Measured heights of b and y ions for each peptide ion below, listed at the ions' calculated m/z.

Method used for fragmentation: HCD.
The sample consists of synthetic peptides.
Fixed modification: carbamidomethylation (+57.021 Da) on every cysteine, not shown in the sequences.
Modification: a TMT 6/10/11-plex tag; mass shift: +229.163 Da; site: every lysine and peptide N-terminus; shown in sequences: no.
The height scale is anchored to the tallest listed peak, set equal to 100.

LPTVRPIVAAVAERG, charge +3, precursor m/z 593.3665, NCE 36
- 232.140; 17 [y2]
- 343.254; 47 [b1]
- 398.766; 57 [b5 2+]
- 531.289; 9 [y5]
- 541.355; 21 [b3]
- 553.368; 4 [b8 2+]
- 588.887; 11 [b9 2+]
- 602.326; 11 [y6]
- 624.406; 34 [b10 2+]
- 640.423; 9 [b4]
- 673.363; 26 [y7]
- 673.940; 32 [b11 2+]
- 709.458; 28 [b12 2+]
- 718.423; 100 [y14 2+]
- 772.431; 23 [y8]
- 773.980; 17 [b13 2+]
- 885.515; 4 [y9]
- 982.568; 51 [y10]

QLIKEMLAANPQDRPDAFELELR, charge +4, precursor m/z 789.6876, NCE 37
- 120.081; 5 [immonium F]
- 175.119; 43 [y1]
- 288.203; 100 [y2]
- 358.229; 26 [b1]
- 417.246; 3 [y3]
- 471.313; 27 [b2]
- 530.330; 20 [y4]
- 535.852; 41 [b5 2+]
- 545.282; 4 [y9 2+]
- 584.397; 12 [b3]
- 601.373; 38 [b6 2+]
- 623.333; 53 [y10 2+]
- 657.915; 37 [b7 2+]
- 659.372; 5 [y5]
- 680.846; 2 [y11 2+]
- 689.731; 17 [b14 3+]
- 693.433; 39 [b8 2+]
- 722.082; 2 [b15 3+]
- 728.952; 33 [b9 2+]
- 744.876; 2 [y12 2+]
- 760.424; 55 [b16 3+]
- 784.103; 6 [b17 3+]
- 785.973; 58 [b10 2+]
- 793.402; 12 [y13 2+]
- 806.441; 7 [y6]
- 833.126; 8 [b18 3+]
- 834.500; 2 [b11 2+]
- 850.424; 4 [y14 2+]
- 858.118; 11 [y20 3+]
- 876.140; 45 [b19 3+]
- 877.478; 51 [y7]
- 885.942; 9 [y15 2+]
- 895.813; 10 [y21 3+]
- 898.529; 2 [b12 2+]
- 913.835; 18 [b20 3+]
- 921.461; 18 [y16 2+]
- 933.507; 18 [y22 3+]
- 956.042; 15 [b13 2+]
- 956.849; 51 [b21 3+]
- 978.003; 15 [y17 2+]
- 992.505; 4 [y8]
- 994.544; 12 [b22 3+]
- 1043.523; 14 [y18 2+]
- 1089.557; 32 [y9]
- 1108.044; 9 [y19 2+]
- 1140.133; 2 [b16 2+]
- 1245.659; 2 [y10]
- 1286.673; 2 [y20 2+]
- 1313.707; 5 [b19 2+]
- 1434.770; 2 [b21 2+]

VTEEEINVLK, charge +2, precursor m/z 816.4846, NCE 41
- 329.239; 72 [b1]
- 376.276; 84 [y1]
- 430.286; 33 [b2]
- 489.360; 44 [y2]
- 559.329; 43 [b3]
- 588.428; 16 [y3]
- 688.371; 59 [b4]
- 702.471; 19 [y4]
- 815.555; 10 [y5]
- 817.414; 100 [b5]
- 930.498; 28 [b6]
- 944.598; 3 [y6]
- 1044.541; 48 [b7]
- 1073.640; 3 [y7]
- 1143.609; 9 [b8]
- 1256.694; 3 [b9]
- 1303.731; 4 [y9]

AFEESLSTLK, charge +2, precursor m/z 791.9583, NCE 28
- 301.207; 73 [b1]
- 376.276; 100 [y1]
- 448.276; 45 [b2]
- 489.360; 36 [y2]
- 577.318; 64 [b3]
- 590.407; 36 [y3]
- 677.440; 82 [y4]
- 706.361; 64 [b4]
- 793.393; 45 [b5]
- 877.556; 64 [y6]
- 906.477; 45 [b6]
- 993.509; 36 [b7]
- 1006.598; 36 [y7]
- 1094.557; 18 [b8]
- 1135.641; 27 [y8]
- 1282.709; 45 [y9]

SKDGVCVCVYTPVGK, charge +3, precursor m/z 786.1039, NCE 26
- 315.213; 9 [y4 2+]
- 365.737; 3 [y5 2+]
- 395.247; 18 [b3 2+]
- 433.297; 8 [y2]
- 473.292; 2 [b5 2+]
- 532.366; 4 [y3]
- 553.307; 6 [b6 2+]
- 602.842; 14 [b7 2+]
- 629.418; 82 [y4]
- 682.857; 37 [b8 2+]
- 730.466; 29 [y5]
- 732.391; 50 [b9 2+]
- 789.487; 3 [b3]
- 813.923; 63 [b10 2+]
- 841.926; 2 [y13 2+]
- 864.447; 100 [b11 2+]
- 893.529; 35 [y6]
- 945.577; 3 [b5]
- 962.507; 6 [b13 2+]
- 992.598; 8 [y7]
- 1105.608; 3 [b6]
- 1152.628; 7 [y8]
- 1204.676; 4 [b7]
- 1251.697; 3 [y9]
- 1463.775; 3 [b9]
- 1567.817; 7 [y12]
- 1626.838; 3 [b10]
- 1727.886; 4 [b11]